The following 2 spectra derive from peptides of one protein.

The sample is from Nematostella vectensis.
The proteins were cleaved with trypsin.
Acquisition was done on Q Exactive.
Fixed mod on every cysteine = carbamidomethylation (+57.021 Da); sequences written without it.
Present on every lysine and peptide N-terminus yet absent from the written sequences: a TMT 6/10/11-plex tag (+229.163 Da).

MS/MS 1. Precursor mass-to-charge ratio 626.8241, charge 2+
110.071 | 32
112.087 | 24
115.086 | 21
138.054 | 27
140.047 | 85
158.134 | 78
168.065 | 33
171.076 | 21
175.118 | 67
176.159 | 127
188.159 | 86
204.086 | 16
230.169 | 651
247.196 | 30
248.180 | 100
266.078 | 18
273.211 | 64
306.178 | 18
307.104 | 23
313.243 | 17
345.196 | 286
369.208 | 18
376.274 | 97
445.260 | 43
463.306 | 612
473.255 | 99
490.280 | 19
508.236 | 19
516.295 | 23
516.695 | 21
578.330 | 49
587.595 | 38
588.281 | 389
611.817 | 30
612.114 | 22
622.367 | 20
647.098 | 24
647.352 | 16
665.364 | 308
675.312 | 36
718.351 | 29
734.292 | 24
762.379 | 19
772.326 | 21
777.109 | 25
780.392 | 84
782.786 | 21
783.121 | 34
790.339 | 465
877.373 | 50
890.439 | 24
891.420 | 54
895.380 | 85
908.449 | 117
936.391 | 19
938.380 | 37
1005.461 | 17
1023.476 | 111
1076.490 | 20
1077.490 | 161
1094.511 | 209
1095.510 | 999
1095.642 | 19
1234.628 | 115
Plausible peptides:
1. DQDSDSK | 99%
Labelled peaks: tag ion at 230.169; b1 at 345.196; y1 at 376.274; a2 at 445.260; y2 at 463.306; b2 at 473.255; y3 at 578.330; b3 at 588.281; y4-H2O at 647.352; y4 at 665.364; b4 at 675.312; y5-H2O at 762.379; b5-H2O at 772.326; y5 at 780.392; b5 at 790.339; b6 at 877.373; y6-H2O at 890.439; y6-NH3 at 891.420; y6 at 908.449

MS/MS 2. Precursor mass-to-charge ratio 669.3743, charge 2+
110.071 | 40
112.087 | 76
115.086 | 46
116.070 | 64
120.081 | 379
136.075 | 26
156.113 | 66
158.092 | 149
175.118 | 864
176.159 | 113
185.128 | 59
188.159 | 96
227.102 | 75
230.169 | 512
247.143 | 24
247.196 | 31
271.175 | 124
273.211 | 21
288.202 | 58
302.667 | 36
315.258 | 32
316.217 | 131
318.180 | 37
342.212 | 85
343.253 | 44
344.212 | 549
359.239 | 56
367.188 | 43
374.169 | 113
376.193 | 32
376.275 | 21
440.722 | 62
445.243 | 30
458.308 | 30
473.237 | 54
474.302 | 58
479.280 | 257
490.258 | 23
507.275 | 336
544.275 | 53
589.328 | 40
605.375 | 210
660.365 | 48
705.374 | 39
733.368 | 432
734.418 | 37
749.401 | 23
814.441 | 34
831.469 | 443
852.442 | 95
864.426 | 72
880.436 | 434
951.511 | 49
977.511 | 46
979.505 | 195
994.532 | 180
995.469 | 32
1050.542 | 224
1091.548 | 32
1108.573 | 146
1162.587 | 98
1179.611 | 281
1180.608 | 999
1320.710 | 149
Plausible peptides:
1. NYPEFVALR | 99%
Labelled peaks: R-NH3 immonium at 112.087; F immonium at 120.081; Y immonium at 136.075; y1-NH3 at 158.092; y1 at 175.118; int. AL at 185.128; int. PE at 227.102; tag ion at 230.169; int. FV at 247.143; y2-NH3 at 271.175; y2 at 288.202; a1 at 316.217; int. FVA at 318.180; y3-NH3 at 342.212; b1 at 344.212; y3 at 359.239; int. PEF at 374.169; y4 at 458.308; int. PEFV at 473.237; a2 at 479.280; b2 at 507.275; int. PEFVA at 544.275; y5 at 605.375; p-H2O^2 at 660.365; a4 at 705.374; b4 at 733.368; y6 at 734.418; y7-NH3 at 814.441; y7 at 831.469; a5 at 852.442; b5 at 880.436; a6 at 951.511; y8-NH3 at 977.511; b6 at 979.505; y8 at 994.532; b7 at 1050.542

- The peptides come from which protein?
  H(+)-transporting two-sector ATPase (NEMVEDRAFT_v1g246966, A7SRN1).

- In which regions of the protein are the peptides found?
  DQDSDSK (10-16), NYPEFVALR (466-474).

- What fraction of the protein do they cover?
  3% of the sequence (16 out of 615 residues).